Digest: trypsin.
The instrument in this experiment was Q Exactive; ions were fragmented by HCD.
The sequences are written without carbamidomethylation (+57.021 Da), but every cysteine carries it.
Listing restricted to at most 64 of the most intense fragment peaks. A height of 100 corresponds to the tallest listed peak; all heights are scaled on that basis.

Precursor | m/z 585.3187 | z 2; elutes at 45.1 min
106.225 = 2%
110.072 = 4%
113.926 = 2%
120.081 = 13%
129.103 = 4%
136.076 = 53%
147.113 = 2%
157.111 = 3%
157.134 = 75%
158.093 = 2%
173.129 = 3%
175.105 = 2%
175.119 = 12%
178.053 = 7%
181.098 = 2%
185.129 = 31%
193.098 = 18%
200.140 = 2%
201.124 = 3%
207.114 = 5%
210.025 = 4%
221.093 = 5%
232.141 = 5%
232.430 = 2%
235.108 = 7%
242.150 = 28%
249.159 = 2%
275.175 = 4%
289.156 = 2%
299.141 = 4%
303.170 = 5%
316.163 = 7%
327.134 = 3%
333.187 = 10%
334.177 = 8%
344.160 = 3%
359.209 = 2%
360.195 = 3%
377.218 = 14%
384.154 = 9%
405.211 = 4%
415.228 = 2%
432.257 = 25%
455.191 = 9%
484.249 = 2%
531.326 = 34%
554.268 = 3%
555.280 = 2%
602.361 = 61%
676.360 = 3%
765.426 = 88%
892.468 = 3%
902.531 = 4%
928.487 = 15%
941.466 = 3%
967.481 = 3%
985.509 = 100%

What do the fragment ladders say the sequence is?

For precursor m/z 585.3187 and charge 2+: neutral mass 1168.623 Da.

y ions read from the C-terminal end; the starting point is water plus a proton (19.018):
y1 175.119: +156.101 = R
y2 232.141: +57.022 = G
y3 333.187: +101.046 = T
y4 432.257: +99.070 = V
y5 531.326: +99.069 = V
y6 602.361: +71.035 = A
y7 765.426: +163.065 = Y
y8 928.487: +163.061 = Y
y9 985.509: +57.022 = G
Subtracting the last y ion from MH+: 184.12 = a gap, perhaps A + L/I

Start at 1.007 (a proton) and follow the b series from the N-terminus:
b2 185.129: +184.122 = a gap, perhaps A + L/I
b3 242.150: +57.021 = G
b4 405.211: +163.061 = Y

That gives [184.122 Da]GYYAVVTGR; these steps do not settle the rest.

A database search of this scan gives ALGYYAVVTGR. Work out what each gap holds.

The gap of 184.122 is AL, calculated 184.121.
The peptide's calculated mass is 1168.624 Da.

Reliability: 99%
Annotated peaks:
136.076 → imm Y
157.134 → a2
158.093 → y1-17
173.129 → internal-VT-28
175.119 → y1
185.129 → b2
193.098 → internal-GY-28
201.124 → internal-VT
207.114 → internal-YA-28
221.093 → internal-GY
232.141 → y2
235.108 → internal-YA
242.150 → b3
299.141 → internal-YY-28
316.163 → y3-17
327.134 → internal-YY
333.187 → y3
334.177 → internal-LGY
377.218 → a4
384.154 → internal-GYY
405.211 → b4
415.228 → y4-17
432.257 → y4
455.191 → internal-GYYA
484.249 → y9-18^2
531.326 → y5
602.361 → y6
765.426 → y7
928.487 → y8
985.509 → y9